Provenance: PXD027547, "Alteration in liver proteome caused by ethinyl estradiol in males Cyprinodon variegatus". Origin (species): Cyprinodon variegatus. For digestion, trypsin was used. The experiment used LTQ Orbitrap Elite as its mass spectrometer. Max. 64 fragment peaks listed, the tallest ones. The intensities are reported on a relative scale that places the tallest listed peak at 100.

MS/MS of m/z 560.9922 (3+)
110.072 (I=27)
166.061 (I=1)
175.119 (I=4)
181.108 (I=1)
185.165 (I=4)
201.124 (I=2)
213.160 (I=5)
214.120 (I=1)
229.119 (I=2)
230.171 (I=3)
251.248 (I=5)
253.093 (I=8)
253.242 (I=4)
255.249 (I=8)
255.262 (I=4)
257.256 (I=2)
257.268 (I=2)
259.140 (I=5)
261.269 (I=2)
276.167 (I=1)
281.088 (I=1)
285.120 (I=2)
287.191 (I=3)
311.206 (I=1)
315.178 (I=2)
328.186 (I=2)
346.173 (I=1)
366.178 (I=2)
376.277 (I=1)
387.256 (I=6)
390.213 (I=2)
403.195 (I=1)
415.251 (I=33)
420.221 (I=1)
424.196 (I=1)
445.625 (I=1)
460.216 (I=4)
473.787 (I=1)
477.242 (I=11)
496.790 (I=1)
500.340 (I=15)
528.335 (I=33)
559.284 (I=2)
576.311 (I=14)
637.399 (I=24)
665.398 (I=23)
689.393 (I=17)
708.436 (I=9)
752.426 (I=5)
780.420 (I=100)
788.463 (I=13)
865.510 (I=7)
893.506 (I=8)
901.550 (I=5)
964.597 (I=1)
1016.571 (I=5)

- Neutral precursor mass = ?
  That works out to 1679.955 Da: (m/z − 1.00728) × 3.

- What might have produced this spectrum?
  {"[TMT6plex]-GQIHDIVLVGGSTR": "99%"}

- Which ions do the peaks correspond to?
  {"b5": 780.420, "b3": 528.335, "b2": 415.251, "imm. H": 110.072, "a4": 637.399, "b4": 665.398, "y7": 689.393, "a3": 500.340, "y6": 576.311, "y8": 788.463, "y5": 477.242, "internal HD": 253.093, "b6": 893.506, "a6": 865.510, "a2": 387.256, "y10": 1016.571, "a5": 752.426, "y9": 901.550, "internal IV": 213.160, "y2-NH3": 259.140, "y1": 175.119, "internal IV-CO": 185.165, "y5-NH3": 460.216, "intact tag": 230.171, "b1": 287.191, "internal IHD": 366.178, "internal DI": 229.119, "internal DI-CO": 201.124, "internal DIV": 328.186, "y6-NH3": 559.284, "y3-NH3": 346.173, "y4-NH3": 403.195, "b7^2": 496.790, "y2": 276.167, "internal VGG": 214.120, "y4": 420.221}

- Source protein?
  Heat shock protein 8 (A0A3Q2C716), residues 329 to 342 (other genes whose proteins hold it: 2).

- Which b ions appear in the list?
  b1, b2, b3, b4, b5, b6 and b7.

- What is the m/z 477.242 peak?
  The ion y5 accounts for m/z 477.242: the last 5 residues (GGSTR), charge 1+.